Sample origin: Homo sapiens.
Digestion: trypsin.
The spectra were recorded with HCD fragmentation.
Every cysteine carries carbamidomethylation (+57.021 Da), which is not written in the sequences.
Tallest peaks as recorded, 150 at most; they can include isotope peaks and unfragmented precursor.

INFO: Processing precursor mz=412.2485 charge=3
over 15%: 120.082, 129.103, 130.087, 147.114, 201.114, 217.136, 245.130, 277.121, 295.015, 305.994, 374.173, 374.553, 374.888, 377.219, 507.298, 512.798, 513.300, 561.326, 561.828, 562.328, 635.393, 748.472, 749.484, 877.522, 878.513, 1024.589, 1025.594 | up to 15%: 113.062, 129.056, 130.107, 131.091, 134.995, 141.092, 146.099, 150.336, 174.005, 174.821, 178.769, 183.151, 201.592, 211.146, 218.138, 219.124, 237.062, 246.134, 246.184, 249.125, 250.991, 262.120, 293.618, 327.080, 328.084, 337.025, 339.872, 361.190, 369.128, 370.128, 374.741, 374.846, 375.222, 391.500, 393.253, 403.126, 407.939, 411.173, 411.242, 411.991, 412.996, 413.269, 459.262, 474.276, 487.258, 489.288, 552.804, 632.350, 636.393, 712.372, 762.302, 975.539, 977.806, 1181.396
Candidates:
* LPFEIKNFVK: firm, 99%
PTMs: none; Molecular formula: C61H95N13O14; Matched intensity: 70%; Bonds covered: 9 of 9; From protein: Aspartate--tRNA ligase, mitochondrial (DARS2, Q6PI48); Position in protein: 155-164; Organism: Homo sapiens; Residues the ladder does not order: none
Fragment ions: 147.114 y1, 246.184 y2, 393.253 y3, 507.298 y4, 635.393 y5, 748.472 y6, 374.741 y6++, 877.522 y7, 1024.589 y8, 512.798 y8++, 561.326 y9++, 374.553 y9+++, 211.146 b2, 487.258 b4, 129.103 y1-H2O, 130.087 y1-NH3, 489.288 y4-H2O, 183.151 a2, 459.262 a4, 217.136 internal PF-CO, 245.130 internal PF, 249.125 internal FE-CO, 262.120 internal NF, 277.121 internal FE, 361.190 internal NFV, 374.173 internal PFE, 120.082 F immonium, 130.107 y1-H2O isotope, 131.091 y1-NH3 isotope, 218.138 internal PF-CO isotope, 246.134 internal PF isotope, 374.888 y9+++ isotope, 375.222 y9+++ 2nd isotope, 513.300 y8++ isotope, 561.828 y9++ isotope, 562.328 y9++ 2nd isotope, 636.393 y5 isotope, 1025.594 y8 isotope